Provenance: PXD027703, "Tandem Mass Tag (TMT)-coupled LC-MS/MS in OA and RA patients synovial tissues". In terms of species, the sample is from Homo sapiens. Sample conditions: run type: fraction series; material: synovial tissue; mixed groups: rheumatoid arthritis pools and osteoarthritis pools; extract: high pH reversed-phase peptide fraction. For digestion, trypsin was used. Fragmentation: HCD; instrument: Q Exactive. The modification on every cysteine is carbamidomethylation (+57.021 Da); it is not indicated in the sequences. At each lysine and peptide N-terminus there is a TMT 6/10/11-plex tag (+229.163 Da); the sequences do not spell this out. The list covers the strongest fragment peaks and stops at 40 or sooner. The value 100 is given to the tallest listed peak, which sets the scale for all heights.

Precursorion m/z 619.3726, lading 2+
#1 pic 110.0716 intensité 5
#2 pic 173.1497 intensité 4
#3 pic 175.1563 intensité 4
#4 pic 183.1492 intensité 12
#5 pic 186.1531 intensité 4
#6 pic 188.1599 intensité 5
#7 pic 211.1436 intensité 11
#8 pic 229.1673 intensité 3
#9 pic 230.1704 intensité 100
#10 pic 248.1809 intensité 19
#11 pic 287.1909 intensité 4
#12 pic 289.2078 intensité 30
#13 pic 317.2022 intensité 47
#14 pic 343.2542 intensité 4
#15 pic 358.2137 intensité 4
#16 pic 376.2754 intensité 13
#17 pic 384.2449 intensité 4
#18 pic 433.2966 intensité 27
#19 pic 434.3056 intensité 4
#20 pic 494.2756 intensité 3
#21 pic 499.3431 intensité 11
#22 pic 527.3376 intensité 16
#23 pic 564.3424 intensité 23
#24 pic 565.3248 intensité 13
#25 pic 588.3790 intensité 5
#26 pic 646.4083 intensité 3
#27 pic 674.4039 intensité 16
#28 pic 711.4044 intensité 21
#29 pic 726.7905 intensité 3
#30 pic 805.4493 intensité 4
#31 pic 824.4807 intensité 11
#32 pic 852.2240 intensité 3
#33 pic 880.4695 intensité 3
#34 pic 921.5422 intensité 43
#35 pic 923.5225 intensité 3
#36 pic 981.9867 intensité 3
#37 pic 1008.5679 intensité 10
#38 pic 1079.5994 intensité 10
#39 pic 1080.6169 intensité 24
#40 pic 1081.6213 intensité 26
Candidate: SPLFMGK (high, 99%)
Molecular formula: C52[13C]8H98N10[15N]2O13S | Theoretical neutral mass: 1236.7306 Da | Precursor mass error: +0.0 ppm | Explained intensity: 68% | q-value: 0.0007 | Precursor neutral mass: 1236.731 Da
Peak labels:
* 376.2754 = y1
* 433.2966 = y2
* 564.3424 = y3
* 711.4044 = y4
* 921.5422 = y6
* 317.2022 = b1
* 527.3376 = b3
* 674.4039 = b4
* 805.4493 = b5
* 289.2078 = a1
* 499.3431 = a3
* 646.4083 = a4
* 183.1492 = PL-CO internal
* 211.1436 = PL internal
* 358.2137 = PLF internal
* 230.1704 = intact tag